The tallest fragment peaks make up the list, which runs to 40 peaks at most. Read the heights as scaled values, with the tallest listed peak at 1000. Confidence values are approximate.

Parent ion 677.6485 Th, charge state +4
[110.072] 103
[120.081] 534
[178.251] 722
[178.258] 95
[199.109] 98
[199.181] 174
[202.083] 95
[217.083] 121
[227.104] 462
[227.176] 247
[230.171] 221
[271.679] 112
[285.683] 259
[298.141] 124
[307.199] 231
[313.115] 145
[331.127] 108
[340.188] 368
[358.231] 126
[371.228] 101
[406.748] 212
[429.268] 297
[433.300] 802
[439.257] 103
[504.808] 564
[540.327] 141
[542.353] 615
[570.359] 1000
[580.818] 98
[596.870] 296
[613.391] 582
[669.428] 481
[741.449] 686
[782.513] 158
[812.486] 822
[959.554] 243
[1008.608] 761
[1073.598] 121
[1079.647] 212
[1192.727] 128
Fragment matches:
mz,ion
110.072,Imm-H
120.081,Imm-F
199.109,int. PE-CO
199.181,int. II-CO
202.083,int. NS
217.083,int. SE
227.104,int. PE
227.176,int. II
230.171,tag ion
285.683,y3++
298.141,int. APE
313.115,int. NSE-H2O
331.127,int. NSE
340.188,int. PEI
358.231,b1
429.268,b2
433.300,y2
439.257,int. PEIV
504.808,y7++
540.327,y8++
542.353,b3
570.359,y3
596.870,y9++
613.391,b4
669.428,y4
741.449,b5
782.513,y5
812.486,b6
959.554,b7
1008.608,y7
1073.598,b8
1079.647,y8
1192.727,y9
Interpretation: (+229.16)-QALAQAFNSEIILAPEIVHGK(+229.16) (0.99)
Formula: C118[13C]8H205N29[15N]2O34; Monoisotopic mass: 2706.5474 Da; Explained intensity: 88%; Protein match: Glutamine amidotransferase of anthranilate synthase (Dhaf_4376, B8FVH9); Organism: Desulfitobacterium hafniense; Cleavage: one end was not made by the enzyme; Residues whose order the peaks leave open: S9-I12, P15-E16, G20-K21

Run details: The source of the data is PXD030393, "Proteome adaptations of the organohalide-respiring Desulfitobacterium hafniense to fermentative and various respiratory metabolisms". Sample: Desulfitobacterium hafniense DCB-2. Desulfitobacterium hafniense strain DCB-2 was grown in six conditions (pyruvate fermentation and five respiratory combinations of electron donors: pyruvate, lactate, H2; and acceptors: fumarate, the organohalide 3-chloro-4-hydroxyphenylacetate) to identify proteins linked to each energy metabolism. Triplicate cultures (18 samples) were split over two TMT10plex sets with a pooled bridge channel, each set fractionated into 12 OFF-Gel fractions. Conditions of this sample: strain: DCB-2; material: cells; extract: OFF-Gel peptide fraction; fraction: 05. The peptides result from digestion with trypsin. MS instrument: Orbitrap Fusion Lumos | fragmentation: HCD.